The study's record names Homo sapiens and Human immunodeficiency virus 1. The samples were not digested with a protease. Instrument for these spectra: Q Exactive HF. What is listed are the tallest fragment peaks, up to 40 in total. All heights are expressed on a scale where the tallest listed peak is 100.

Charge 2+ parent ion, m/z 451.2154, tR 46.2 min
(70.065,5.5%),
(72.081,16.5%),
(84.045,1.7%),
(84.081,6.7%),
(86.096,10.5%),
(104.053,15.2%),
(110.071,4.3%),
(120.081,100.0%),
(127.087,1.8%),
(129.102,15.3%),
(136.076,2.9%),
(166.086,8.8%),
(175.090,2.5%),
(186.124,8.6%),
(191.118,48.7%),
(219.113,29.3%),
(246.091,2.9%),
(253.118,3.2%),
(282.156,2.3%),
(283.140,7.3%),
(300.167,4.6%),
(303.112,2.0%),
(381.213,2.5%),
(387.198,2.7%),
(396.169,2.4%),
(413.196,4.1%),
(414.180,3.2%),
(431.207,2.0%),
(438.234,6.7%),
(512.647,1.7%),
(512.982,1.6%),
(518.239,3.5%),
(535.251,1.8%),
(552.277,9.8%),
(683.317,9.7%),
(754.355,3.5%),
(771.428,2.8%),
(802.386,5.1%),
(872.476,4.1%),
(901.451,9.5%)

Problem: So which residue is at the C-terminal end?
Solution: Phenylalanine (F)

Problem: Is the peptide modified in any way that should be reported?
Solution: Nope.

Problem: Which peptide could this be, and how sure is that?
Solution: {"FAMNGKSF": "secure"}

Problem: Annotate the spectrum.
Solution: 120.081 -> Imm-F, 191.118 -> a2, 219.113 -> b2, 104.053 -> Imm-M, 552.277 -> y5, 683.317 -> y6, 166.086 -> y1, 186.124 -> internal-GK, 84.081 -> Imm-K-17, 438.234 -> y4, 300.167 -> internal-NGK, 754.355 -> y7, 253.118 -> y2, 246.091 -> internal-MN, 387.198 -> internal-NGKS, 381.213 -> y3, 303.112 -> internal-MNG, 431.207 -> internal-MNGK, 535.251 -> y5-17

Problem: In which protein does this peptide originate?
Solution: Polyamine-transporting ATPase 13A3 (ATP13A3, Q9H7F0, Homo sapiens), residues 828 to 835.

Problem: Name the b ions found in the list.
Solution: b2.